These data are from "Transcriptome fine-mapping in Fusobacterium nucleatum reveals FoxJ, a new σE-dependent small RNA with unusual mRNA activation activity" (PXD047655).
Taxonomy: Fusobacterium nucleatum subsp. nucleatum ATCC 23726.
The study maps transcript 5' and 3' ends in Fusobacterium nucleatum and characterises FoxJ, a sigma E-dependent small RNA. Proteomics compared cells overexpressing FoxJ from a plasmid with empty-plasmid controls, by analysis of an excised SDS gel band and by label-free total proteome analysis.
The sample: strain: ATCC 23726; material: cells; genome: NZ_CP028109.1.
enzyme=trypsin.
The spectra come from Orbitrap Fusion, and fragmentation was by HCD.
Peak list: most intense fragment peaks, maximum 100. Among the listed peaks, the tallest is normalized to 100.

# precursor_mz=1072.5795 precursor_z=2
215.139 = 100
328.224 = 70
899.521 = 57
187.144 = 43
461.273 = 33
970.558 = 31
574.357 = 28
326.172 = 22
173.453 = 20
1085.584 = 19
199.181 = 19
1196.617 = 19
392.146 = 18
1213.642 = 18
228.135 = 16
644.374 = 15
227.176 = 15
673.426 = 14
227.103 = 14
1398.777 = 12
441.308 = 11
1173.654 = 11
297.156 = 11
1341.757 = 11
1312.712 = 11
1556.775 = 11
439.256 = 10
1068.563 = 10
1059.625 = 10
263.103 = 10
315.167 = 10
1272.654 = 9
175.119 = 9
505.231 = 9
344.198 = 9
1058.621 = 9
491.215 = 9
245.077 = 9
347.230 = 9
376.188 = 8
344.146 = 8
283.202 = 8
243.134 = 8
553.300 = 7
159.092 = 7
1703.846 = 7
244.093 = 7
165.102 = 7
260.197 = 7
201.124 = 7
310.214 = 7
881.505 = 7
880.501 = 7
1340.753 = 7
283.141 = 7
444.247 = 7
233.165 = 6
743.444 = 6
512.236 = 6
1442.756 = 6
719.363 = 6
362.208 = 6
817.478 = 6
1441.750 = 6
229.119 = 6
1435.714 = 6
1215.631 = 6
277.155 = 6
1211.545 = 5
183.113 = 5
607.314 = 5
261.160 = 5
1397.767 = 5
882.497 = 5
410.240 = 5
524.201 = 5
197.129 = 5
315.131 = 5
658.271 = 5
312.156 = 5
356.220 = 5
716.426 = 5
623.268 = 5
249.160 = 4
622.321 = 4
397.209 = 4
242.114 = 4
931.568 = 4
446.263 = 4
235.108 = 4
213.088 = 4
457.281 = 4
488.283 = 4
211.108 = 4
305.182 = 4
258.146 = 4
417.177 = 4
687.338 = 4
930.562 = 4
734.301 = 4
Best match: TLIIFDEVQDAPEVINSLK, 99%
Molecular formula: C97H158N22O32 | Calculated mass: 2143.1413 Da | Precursor error: +1.5 ppm | Share of listed intensity explained: 71% | Bonds covered: 15 of 18 | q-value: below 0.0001 | Source protein: ATPase (HMPREF0397_0934, D5RCJ9) | Location: 109-127 | Measured neutral mass: 2143.144 Da | Order taken from the database: T1-L2, P12-E13, L18-K19
Annotation: y(2) (260.197), y(3) (347.230), y(4) (461.273), y(5) (574.357), y(6) (673.426), y(8) (899.521), y(9) (970.558), y(10) (1085.584), y(11) (1213.642), y(12) (1312.712), y(13) (1441.750), y(14) (1556.775), y(15) (1703.846), b(2) (215.139), b(3) (328.224), b(4) (441.308), y(4)-NH3 (444.247), y(8)-H2O (881.505), y(8)-NH3 (882.497), y(10)-NH3 (1068.563), y(11)-NH3 (1196.617), b(2)-H2O (197.129), b(3)-H2O (310.214), a(2) (187.144), int SL-H2O (183.113), int LI-CO (199.181), int SL (201.124), int EV-H2O (211.108), int PE (227.103), int LI (227.176), int VQ (228.135), int EV (229.119), int IF-CO (233.165), int FD-CO (235.108), int QD (244.093), int DE (245.077), int IF (261.160), int FD (263.103), int INS-H2O (297.156), int QDA (315.131), int INS (315.167), int PEV (326.172), int DEV (344.146), int IFD (376.188), int FDE (392.146), int APEV (397.209), int PEVI (439.256), int FDEV (491.215), int IFDE (505.231), int PEVIN (553.300), y(13) M+1 (1442.756)